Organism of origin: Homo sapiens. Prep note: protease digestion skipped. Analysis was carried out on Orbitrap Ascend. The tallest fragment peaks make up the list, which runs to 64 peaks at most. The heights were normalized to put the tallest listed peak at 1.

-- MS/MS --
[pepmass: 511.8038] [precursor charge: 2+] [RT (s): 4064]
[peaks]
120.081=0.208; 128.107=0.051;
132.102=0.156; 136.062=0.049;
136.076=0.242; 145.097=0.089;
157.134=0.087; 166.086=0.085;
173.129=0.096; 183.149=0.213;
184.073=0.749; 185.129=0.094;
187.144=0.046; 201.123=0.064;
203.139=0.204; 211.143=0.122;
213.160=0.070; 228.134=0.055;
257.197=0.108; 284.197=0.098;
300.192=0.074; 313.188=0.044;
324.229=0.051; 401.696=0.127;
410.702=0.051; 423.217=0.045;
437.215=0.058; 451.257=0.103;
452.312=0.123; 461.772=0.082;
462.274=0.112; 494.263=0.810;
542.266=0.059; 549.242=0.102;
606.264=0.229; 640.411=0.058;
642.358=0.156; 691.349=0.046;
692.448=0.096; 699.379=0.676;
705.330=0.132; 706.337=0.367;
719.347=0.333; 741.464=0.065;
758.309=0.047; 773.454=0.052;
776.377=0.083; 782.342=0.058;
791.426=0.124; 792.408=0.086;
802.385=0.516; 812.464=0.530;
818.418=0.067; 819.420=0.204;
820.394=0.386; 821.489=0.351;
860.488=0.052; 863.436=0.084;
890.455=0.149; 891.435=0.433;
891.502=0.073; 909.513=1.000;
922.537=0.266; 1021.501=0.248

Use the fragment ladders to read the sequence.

The neutral mass is 1021.593 Da for the 2+ precursor at m/z 511.8038.

y-ion series, C-terminus onward, starting at 19.018 (water plus a proton):
y1 132.102: +113.084 = L/I
y2 203.139: +71.037 = A
y 642.358: +439.219 = a gap that this step does not resolve
y 699.379: +57.021 = G
y 812.464: +113.085 = L/I
y 909.513: +97.049 = P
Last y ion to whole peptide (MH+): 113.09 = L/I

Series: b; read from: N-terminus; start: a proton (1.007):
b2 211.143: +210.136 = a mass that would fit L/I + P
b3 324.229: +113.086 = L/I
b 891.502: +567.273 = a gap that this step does not resolve
Beyond the last b ion, up to the whole peptide (MH+, less water): 113.09 = L/I

These singly charged ions give only part of the sequence: LPLG[gap 439.219]AL. I and L are not distinguished.

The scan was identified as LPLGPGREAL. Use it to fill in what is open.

439.219 = PGRE (calculated 439.218)
Total: 1021.592 Da calculated, 1021.593 Da from the precursor.

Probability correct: 99%
Labelled peaks: 132.102 is y1; 203.139 is y2; 642.358 is y6; 699.379 is y7; 812.464 is y8; 909.513 is y9; 211.143 is b2; 324.229 is b3; 891.502 is b9; 185.129 is y2-18; 183.149 is a2